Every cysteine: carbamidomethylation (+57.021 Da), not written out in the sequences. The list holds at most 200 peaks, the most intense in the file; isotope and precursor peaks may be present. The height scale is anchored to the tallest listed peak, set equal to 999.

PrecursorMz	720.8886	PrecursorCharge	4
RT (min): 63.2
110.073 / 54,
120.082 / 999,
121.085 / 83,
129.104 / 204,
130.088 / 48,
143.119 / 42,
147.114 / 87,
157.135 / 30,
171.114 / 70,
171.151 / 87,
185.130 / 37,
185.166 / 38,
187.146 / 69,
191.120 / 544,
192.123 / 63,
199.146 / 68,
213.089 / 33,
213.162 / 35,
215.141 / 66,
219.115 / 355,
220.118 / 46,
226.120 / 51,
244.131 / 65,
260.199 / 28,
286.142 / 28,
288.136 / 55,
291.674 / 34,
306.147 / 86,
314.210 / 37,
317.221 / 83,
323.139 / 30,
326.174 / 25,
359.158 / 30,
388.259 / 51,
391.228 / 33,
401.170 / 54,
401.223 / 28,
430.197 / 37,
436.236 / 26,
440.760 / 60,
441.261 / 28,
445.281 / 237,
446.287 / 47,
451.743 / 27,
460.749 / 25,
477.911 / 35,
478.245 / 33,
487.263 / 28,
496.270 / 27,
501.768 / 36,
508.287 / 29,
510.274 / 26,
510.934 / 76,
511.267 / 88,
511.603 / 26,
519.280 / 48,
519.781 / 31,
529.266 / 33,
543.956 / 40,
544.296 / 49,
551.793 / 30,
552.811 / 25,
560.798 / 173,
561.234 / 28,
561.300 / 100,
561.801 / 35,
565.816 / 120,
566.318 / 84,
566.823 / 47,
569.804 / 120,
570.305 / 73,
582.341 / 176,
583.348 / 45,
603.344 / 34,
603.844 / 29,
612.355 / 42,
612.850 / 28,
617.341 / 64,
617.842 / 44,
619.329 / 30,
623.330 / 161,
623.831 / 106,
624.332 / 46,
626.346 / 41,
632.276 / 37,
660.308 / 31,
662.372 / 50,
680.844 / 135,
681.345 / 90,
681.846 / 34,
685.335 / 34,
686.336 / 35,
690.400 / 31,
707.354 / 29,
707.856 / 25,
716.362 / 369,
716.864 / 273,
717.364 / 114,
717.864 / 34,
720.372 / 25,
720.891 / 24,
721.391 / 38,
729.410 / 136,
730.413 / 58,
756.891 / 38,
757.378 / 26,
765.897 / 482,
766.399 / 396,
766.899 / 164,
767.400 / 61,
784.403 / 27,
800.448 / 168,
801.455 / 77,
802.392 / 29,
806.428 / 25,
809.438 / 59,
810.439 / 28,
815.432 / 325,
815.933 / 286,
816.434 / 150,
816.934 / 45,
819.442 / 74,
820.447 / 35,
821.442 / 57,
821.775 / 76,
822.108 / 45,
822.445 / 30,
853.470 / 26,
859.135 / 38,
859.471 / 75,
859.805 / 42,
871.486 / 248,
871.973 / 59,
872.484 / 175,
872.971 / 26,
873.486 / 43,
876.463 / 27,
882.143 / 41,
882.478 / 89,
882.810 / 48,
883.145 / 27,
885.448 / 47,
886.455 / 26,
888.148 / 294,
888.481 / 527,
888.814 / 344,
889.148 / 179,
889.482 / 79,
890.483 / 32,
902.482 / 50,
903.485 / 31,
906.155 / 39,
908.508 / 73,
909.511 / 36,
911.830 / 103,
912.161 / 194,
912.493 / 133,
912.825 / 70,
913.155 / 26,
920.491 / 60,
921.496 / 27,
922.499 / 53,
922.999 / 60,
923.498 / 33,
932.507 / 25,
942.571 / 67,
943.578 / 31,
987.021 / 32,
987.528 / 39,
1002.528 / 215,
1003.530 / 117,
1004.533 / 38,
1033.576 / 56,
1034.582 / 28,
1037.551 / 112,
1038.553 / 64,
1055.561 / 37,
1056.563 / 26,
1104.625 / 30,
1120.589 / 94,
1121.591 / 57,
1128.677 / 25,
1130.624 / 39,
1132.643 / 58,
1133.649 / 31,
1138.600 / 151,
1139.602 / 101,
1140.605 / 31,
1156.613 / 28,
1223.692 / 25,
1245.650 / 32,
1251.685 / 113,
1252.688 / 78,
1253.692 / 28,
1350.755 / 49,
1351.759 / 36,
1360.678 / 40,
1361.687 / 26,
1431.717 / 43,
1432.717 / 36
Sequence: FASLSRFVETLVVADDKMAAFHGAGLK (prob. 0.99)
Theoretical neutral mass: 2879.5004 Da
Precursor mass error: +8.6 ppm
Intensity explained: 86%
Measured neutral mass: 2879.525 Da
Peak annotations: 110.073 = imm H, 120.082 = imm F, 121.085 = imm F iso1, 129.104 = y1-H2O, 130.088 = y1-NH3, 143.119 = int(VA-CO), 147.114 = y1, 171.114 = int(VA), 171.151 = int(VV-CO), 185.166 = int(LV-CO), 187.146 = int(TL-CO), 191.120 = a2, 192.123 = a2 iso1, 199.146 = int(VV), 213.162 = int(LV), 215.141 = int(TL), 219.115 = b2, 220.118 = b2 iso1, 244.131 = int(DK), 260.199 = y2, 286.142 = int(VAD), 288.136 = b3-H2O, 291.674 = y6++, 306.147 = b3, 314.210 = int(TLV), 317.221 = y3, 359.158 = int(DDK), 388.259 = y4, 401.170 = int(VADD), 401.223 = b4-H2O, 430.197 = int(ADDK), 445.281 = y5, 446.287 = y5 iso1, 477.911 = y14+++, 478.245 = y14+++ iso1, 501.768 = y10++, 510.274 = b9-H2O++, 510.934 = y15+++, 511.267 = y15+++ iso1, 511.603 = y15+++ iso2, 519.280 = b9++, 519.781 = b9++ iso1, 543.956 = y16+++, 560.798 = b10-H2O++, 561.300 = b10-H2O++ iso1, 561.801 = b10-H2O++ iso2, 565.816 = y11++, 566.318 = y11++ iso1, 566.823 = y11++ iso2, 569.804 = b10++, 570.305 = b10++ iso1, 582.341 = y6, 583.348 = y6 iso1, 617.341 = b11-H2O++, 617.842 = b11-H2O++ iso1, 623.330 = y12++, 623.831 = y12++ iso1, 624.332 = y12++ iso2, 626.346 = b11++, 662.372 = b6, 680.844 = y13++, 681.345 = y13++ iso1, 681.846 = y13++ iso2, 707.354 = y14-H2O++, 707.856 = y14-H2O++ iso1, 716.362 = y14++, 716.864 = y14++ iso1, 717.364 = y14++ iso2, 717.864 = y14++ iso3, 720.891 = precursor++++, 729.410 = y7, 730.413 = y7 iso1, 756.891 = y15-H2O++, 757.378 = y15-NH3++, 765.897 = y15++, 766.399 = y15++ iso1, 766.899 = y15++ iso2, 767.400 = y15++ iso3, 800.448 = y8, 801.455 = y8 iso1, 806.428 = y16-H2O++, 809.438 = b7, 810.439 = b7 iso1, 815.432 = y16++, 815.933 = y16++ iso1, 816.434 = y16++ iso2, 816.934 = y16++ iso3, 821.442 = y23+++, 821.775 = y23+++ iso1, 822.108 = y23+++ iso2, 822.445 = y23+++ iso3, 859.135 = y24+++, 859.471 = y24+++ iso1, 859.805 = y24+++ iso2, 871.486 = y9, 871.973 = y17++, 872.484 = y9 iso1, 873.486 = y9 iso2, 888.148 = y25+++, 888.481 = y25+++ iso1, 888.814 = y25+++ iso2, 889.148 = y25+++ iso3, 908.508 = b8, 909.511 = b8 iso1, 911.830 = y26+++, 912.161 = y26+++ iso1, 912.493 = y26+++ iso2, 912.825 = y26+++ iso3, 922.499 = y18++, 922.999 = y18++ iso1, 923.498 = y18++ iso2, 987.021 = y19++, 987.528 = y19++ iso1, 1002.528 = y10, 1003.530 = y10 iso1, 1004.533 = y10 iso2, 1037.551 = b9, 1038.553 = b9 iso1, 1120.589 = b10-H2O, 1121.591 = b10-H2O iso1, 1130.624 = y11, 1138.600 = b10, 1139.602 = b10 iso1, 1140.605 = b10 iso2, 1223.692 = a11, 1245.650 = y12, 1251.685 = b11, 1252.688 = b11 iso1, 1253.692 = b11 iso2, 1350.755 = b12, 1351.759 = b12 iso1, 1360.678 = y13, 1361.687 = y13 iso1, 1431.717 = y14, 1432.717 = y14 iso1

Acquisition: The sample was obtained from Homo sapiens. Cleavage enzyme: trypsin. Ion dissociation was performed by HCD.